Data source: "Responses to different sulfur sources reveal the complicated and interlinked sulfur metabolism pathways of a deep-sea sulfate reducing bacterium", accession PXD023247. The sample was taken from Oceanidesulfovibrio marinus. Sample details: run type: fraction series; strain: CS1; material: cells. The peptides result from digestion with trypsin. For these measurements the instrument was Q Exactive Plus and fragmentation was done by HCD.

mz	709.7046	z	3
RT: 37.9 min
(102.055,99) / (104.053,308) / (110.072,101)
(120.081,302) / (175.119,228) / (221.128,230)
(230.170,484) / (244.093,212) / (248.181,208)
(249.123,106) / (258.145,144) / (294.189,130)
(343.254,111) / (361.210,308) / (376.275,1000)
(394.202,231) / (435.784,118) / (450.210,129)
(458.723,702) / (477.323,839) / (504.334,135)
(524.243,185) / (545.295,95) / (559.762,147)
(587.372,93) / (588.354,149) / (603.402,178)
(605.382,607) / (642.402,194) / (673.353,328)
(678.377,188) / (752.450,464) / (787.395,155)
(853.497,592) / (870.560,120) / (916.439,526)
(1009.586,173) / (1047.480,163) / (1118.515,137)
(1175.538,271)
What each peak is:
- immonium E, 102.055
- immonium M, 104.053
- immonium F, 120.081
- internal TF-CO, 221.128
- tag ion, 230.170
- internal NE, 244.093
- internal TF, 249.123
- internal GVT, 258.145
- y3-H2O 2+, 294.189
- b1, 361.210
- y1, 376.275
- y2, 477.323
- b3, 545.295
- y3-H2O, 587.372
- y3-NH3, 588.354
- y3, 605.382
- b4, 673.353
- y4, 752.450
- b5, 787.395
- y5, 853.497
- b6, 916.439
- y7, 1009.586
- b7, 1047.480
- b8, 1118.515
- b9, 1175.538
Leading candidate: [TMT6plex]-MPSQNEMAGVTFQTK[TMT6plex]
Conf.: almost certain
Elemental formula: C86[13C]8H153N21[15N]2O28S2
Precursor error: +0.6 ppm
Matched intensity: 73%
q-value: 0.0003
From protein: NAD(P)H:quinone oxidoreductase (wrbA, A0ABX6NCL7)
Species: Oceanidesulfovibrio marinus
Measured neutral mass: 2126.092 Da
Residues whose order the peaks leave open: P2-S3